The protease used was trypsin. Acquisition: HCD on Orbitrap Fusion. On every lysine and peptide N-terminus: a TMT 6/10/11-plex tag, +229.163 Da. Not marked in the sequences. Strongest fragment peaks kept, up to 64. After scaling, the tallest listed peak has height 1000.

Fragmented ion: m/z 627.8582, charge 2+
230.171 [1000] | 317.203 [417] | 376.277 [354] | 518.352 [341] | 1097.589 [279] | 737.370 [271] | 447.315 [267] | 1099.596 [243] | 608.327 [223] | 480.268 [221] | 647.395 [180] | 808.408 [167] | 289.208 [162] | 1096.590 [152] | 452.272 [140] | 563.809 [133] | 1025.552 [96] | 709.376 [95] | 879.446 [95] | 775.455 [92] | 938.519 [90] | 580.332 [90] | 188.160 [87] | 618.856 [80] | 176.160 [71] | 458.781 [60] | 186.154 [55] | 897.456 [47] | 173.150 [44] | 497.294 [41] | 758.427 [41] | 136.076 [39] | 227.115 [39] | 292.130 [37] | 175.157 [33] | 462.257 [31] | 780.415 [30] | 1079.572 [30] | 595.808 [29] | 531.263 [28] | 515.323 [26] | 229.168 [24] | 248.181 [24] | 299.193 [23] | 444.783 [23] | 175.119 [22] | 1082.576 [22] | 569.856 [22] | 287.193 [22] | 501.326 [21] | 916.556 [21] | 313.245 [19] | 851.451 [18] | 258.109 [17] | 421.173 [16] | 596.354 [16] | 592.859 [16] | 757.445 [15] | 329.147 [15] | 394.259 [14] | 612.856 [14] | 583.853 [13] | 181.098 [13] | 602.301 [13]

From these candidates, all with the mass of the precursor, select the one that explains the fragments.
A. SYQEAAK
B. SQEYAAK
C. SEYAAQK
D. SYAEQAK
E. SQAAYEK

(A)
Matched b and y ions by option: 12 for A, 8 for B, 4 for C, 8 for D and 4 for E.

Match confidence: 99%
Ions assigned: 136.076 (immonium Y), 230.171 (intact tag), 258.109 (int(QE)), 289.208 (a1), 292.130 (int(YQ)), 317.203 (b1), 329.147 (int(QEA)), 376.277 (y1), 421.173 (int(YQE)), 447.315 (y2), 452.272 (a2), 462.257 (b2-H2O), 480.268 (b2), 501.326 (y3-NH3), 518.352 (y3), 580.332 (a3), 608.327 (b3), 618.856 (p-H2O^2), 647.395 (y4), 709.376 (a4), 737.370 (b4), 757.445 (y5-H2O), 758.427 (y5-NH3), 775.455 (y5), 780.415 (a5), 808.408 (b5), 851.451 (a6), 879.446 (b6), 938.519 (y6)